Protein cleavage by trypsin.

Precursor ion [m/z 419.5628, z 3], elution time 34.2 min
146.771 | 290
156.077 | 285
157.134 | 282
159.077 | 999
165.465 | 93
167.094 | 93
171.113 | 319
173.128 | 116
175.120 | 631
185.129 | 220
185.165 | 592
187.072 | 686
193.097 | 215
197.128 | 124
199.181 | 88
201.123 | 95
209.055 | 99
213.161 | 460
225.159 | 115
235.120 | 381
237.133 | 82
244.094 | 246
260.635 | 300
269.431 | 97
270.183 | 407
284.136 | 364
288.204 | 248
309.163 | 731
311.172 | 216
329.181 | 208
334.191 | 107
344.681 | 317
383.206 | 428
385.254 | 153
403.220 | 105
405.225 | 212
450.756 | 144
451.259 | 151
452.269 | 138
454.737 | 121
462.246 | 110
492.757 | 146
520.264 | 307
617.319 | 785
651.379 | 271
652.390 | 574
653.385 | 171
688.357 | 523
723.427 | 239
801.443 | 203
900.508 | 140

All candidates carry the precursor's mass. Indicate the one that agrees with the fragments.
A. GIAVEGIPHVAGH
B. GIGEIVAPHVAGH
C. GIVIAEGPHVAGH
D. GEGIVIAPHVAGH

Answer: D, GEGIVIAPHVAGH. b and y ions with a match: 8 for A, 12 for B, 9 for C and 14 for D.

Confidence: 99%
Fragment ions:
y1	156.077
int. IA-CO	157.134
a2	159.077
int. GI	171.113
int. IA	185.129
int. IV-CO	185.165
b2	187.072
int. IV	213.161
int. PH	235.120
b3	244.094
y5 2+	260.635
int. GIV	270.183
y3	284.136
y6 2+	309.163
int. PHV	334.191
y7 2+	344.681
y4	383.206
int. APHV	405.225
y9 2+	450.756
y9 2+ isotope	451.259
int. PHVAG	462.246
y5	520.264
y6	617.319
y7	688.357
y8	801.443
y9	900.508